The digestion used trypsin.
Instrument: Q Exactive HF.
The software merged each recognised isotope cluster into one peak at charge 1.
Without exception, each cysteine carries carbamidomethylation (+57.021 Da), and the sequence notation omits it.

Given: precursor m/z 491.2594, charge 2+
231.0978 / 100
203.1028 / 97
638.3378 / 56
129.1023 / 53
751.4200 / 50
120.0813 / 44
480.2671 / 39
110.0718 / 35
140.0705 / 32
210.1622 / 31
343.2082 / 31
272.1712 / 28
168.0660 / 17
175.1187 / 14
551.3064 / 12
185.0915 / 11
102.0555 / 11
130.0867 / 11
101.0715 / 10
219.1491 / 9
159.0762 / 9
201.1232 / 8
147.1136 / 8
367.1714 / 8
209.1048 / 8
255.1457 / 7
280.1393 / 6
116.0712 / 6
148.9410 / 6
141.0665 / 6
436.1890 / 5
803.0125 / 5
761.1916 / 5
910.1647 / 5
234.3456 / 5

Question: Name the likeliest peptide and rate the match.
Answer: TELSAHAPR - 99%

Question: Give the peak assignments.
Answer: 102.0555 -> imm(E), 110.0718 -> imm(H), 141.0665 -> int(SA-H2O), 159.0762 -> int(SA), 175.1187 -> y1, 201.1232 -> int(LS), 203.1028 -> a2, 209.1048 -> int(AH), 231.0978 -> b2, 255.1457 -> y2-NH3, 272.1712 -> y2, 280.1393 -> int(AHA), 343.2082 -> y3, 367.1714 -> int(SAHA), 480.2671 -> y4, 551.3064 -> y5, 638.3378 -> y6, 751.4200 -> y7

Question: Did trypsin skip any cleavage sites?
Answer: It has none.